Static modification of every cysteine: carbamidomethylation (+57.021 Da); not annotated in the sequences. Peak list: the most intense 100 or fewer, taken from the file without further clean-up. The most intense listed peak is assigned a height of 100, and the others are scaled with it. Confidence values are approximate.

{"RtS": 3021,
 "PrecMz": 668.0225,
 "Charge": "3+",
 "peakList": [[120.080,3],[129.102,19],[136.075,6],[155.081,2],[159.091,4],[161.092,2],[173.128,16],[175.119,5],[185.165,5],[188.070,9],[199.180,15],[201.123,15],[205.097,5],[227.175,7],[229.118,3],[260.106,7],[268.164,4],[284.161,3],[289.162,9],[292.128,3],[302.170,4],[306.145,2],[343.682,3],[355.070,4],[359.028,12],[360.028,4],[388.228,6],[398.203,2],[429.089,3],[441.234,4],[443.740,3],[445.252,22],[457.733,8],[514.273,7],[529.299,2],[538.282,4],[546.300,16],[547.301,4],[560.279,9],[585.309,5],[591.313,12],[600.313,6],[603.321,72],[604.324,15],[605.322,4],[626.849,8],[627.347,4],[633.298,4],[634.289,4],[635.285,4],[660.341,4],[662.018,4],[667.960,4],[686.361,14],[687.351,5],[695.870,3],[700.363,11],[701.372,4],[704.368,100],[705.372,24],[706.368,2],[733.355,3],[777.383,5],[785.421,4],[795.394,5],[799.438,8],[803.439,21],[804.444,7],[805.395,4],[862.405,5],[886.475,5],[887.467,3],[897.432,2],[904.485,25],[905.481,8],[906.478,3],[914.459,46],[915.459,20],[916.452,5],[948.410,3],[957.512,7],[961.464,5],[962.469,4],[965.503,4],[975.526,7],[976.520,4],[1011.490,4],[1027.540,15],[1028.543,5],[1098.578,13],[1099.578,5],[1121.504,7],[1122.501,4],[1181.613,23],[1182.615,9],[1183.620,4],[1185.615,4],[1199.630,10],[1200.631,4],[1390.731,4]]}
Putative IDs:
1. KLATDNGVDLATVTGTGVGGR (high)
PTMs: none | Elemental formula: C83H144N26O31 | Precursor mass error: -1.7 ppm | Cleavages seen: 14 of 20 | Measured neutral mass: 2001.046 Da
Assignments:
y_1	175.119
y_3	289.162
y_4	388.228
y_5	445.252
y_6	546.300
y_7	603.321
y_8	704.368
y_9	803.439
y_10	904.485
y_11	975.526
b_5	529.299
b_7	700.363
b_8	799.438
b_9	914.459
b_9^2+	457.733
b_10	1027.540
b_10^2+	514.273
b_11	1098.578
b_12	1199.630
b_12^2+	600.313
y_7-18	585.309
y_8-18	686.361
y_8-18^2+	343.682
y_9-18	785.421
y_10-18	886.475
y_10-17	887.467
y_10-18^2+	443.740
y_11-18	957.512
y_13-18	1185.615
b_9-17	897.432
b_12-18	1181.613
b_12-18^2+	591.313
prec-18^3+	662.018
int TV-28	173.128
int TV	201.123
int DL	229.118
int TVT-18	284.161
int TVT	302.170
y_6 M+1	547.301
y_7 M+1	604.324
b_7 M+1	701.372
y_8 M+1	705.372
y_9 M+1	804.444
y_10 M+1	905.481
y_10 M+2	906.478
b_9 M+1	915.459
b_10 M+1	1028.543
b_11 M+1	1099.578
b_12-18 M+1	1182.615
b_12-18 M+2	1183.620
b_12 M+1	1200.631

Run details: Peptides were generated by digestion with trypsin. The fragmentation method was HCD, and the measurements were made on Q Exactive.